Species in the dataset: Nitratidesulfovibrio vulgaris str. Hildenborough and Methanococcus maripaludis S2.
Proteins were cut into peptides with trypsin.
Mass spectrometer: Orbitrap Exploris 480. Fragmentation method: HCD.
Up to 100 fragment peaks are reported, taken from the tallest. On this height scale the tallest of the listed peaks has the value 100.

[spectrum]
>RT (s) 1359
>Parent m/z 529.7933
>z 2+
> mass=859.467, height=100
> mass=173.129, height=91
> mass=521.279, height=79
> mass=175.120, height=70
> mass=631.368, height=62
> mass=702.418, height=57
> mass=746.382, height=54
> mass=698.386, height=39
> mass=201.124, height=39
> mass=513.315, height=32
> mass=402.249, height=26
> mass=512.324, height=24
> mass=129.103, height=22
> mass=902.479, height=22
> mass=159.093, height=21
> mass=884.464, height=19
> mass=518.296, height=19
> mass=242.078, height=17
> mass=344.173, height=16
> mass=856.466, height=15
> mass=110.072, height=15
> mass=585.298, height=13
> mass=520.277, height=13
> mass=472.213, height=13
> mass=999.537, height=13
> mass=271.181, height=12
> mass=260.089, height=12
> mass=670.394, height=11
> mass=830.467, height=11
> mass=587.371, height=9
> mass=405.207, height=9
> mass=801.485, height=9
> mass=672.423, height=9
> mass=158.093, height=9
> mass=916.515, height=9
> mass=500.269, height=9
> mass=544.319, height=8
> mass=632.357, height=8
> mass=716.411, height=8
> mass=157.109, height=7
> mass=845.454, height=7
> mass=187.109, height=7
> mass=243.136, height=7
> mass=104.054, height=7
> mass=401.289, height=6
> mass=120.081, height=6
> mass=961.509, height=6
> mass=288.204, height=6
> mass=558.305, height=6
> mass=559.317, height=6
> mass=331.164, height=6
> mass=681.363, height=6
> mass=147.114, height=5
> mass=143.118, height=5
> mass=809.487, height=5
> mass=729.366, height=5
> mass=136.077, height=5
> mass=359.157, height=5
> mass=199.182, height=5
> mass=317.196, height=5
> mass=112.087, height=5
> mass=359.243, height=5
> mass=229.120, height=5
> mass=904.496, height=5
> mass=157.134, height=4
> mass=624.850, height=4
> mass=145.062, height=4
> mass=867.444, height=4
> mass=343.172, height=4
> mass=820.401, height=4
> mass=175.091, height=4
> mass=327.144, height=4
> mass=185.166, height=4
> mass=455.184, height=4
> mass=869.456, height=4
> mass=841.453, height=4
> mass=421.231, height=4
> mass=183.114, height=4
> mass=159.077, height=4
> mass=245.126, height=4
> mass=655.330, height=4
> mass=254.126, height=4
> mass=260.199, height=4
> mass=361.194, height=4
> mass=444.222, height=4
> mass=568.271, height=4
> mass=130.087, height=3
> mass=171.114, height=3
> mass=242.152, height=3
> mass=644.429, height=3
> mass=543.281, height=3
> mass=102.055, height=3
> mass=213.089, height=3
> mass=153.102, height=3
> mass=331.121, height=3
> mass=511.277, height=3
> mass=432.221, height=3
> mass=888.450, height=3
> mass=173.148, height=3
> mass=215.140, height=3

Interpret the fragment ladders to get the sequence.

The precursor ion (m/z 529.7933, charge 2+) has a neutral mass of 1057.572 Da.

y fragments, read from the C-terminus, starting with one water and one proton (19.018):
y1 175.120: +156.102 = R
y2 361.194: +186.074 = W
y4 587.371: +226.177 = tentatively L/I + L/I
y5 716.411: +129.040 = E
y6 845.454: +129.043 = E
y7 902.479: +57.025 = G
Beyond the last y ion, up to the whole peptide (MH+): 156.10 = R

From a start of one proton (1.007), the b ions read from the N-terminal end:
b 343.172: +342.165 = perhaps R + W (order unknown)
b 472.213: +129.041 = E
b 585.298: +113.085 = L/I
b 698.386: +113.088 = L/I
b 884.464: +186.078 = W
Between the last b ion and the whole peptide (MH+ - H2O): 156.10 = R

Peptide match RGEELLWR; calc. mass 1057.567 Da. These steps cannot tell L from I.

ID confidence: near certain, 99%
Marked peaks:
* 175.120 = y(1)
* 361.194 = y(2)
* 587.371 = y(4)
* 716.411 = y(5)
* 845.454 = y(6)
* 902.479 = y(7)
* 343.172 = b(3)
* 472.213 = b(4)
* 585.298 = b(5)
* 698.386 = b(6)
* 884.464 = b(7)
* 157.109 = y(1)-H2O
* 158.093 = y(1)-NH3
* 344.173 = y(2)-NH3
* 455.184 = b(4)-NH3
* 568.271 = b(5)-NH3
* 681.363 = b(6)-NH3
* 867.444 = b(7)-NH3
* 444.222 = a(4)
* 670.394 = a(6)
* 856.466 = a(7)
* 521.279 = precursor-NH3²⁺
* 102.055 = imm(E)
* 112.087 = imm(R-NH3)
* 159.093 = imm(W)